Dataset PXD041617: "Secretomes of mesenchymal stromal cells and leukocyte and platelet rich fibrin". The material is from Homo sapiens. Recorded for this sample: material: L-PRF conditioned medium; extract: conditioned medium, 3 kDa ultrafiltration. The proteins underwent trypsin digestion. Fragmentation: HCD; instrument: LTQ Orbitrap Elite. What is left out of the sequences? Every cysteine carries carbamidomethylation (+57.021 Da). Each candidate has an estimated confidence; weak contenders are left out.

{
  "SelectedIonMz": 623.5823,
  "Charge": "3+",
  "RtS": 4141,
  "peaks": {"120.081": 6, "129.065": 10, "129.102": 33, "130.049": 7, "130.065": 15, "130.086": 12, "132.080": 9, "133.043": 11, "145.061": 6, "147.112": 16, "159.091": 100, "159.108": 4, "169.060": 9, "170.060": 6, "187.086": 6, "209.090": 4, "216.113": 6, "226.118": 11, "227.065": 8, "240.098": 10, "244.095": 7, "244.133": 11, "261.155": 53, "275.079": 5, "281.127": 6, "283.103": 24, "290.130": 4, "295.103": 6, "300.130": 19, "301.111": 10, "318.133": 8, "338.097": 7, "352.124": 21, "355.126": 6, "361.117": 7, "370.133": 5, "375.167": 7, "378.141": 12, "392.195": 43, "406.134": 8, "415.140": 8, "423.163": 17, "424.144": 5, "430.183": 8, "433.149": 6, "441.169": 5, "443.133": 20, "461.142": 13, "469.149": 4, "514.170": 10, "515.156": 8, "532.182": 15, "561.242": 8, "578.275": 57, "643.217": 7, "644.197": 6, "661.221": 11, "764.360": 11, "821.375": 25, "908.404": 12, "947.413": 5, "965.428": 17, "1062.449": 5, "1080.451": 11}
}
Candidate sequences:
  EGNCAEQDGSGWWMNK: 0.99
Modifications: only the fixed ones; Formula: C77H109N23O28S2; Monoisotopic mass: 1867.7254 Da; Precursor mass error: -0.2 ppm; Bonds covered: 13 of 15; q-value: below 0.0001; Protein: Fibrinogen gamma chain (FGG, P02679); Position in protein: 349-364; Organism: Homo sapiens; Neutral mass: 1867.725 Da; Order not fixed by the main ion series: E1-N3
Peak assignments: 147.11 is y1+, 261.16 is y2+, 392.20 is y3+, 578.28 is y4+, 764.36 is y5+, 821.38 is y6+, 908.40 is y7+, 965.43 is y8+, 1080.45 is y9+, 301.11 is b3+, 461.14 is b4+, 532.18 is b5+, 661.22 is b6+, 129.10 is y1-H2O+, 130.09 is y1-NH3+, 244.13 is y2-NH3+, 375.17 is y3-NH3+, 561.24 is y4-NH3+, 281.13 is y4-NH3++, 947.41 is y8-H2O+, 1062.45 is y9-H2O+, 169.06 is b2-H2O+, 283.10 is b3-H2O+, 443.13 is b4-H2O+, 514.17 is b5-H2O+, 515.16 is b5-NH3+, 643.22 is b6-H2O+, 644.20 is b6-NH3+, 433.15 is a4+, 145.06 is int(GS), 275.08 is int(NC), 361.12 is int(CAE), 430.18 is int(GWW), 133.04 is imm(C(cam)), 159.09 is imm(W)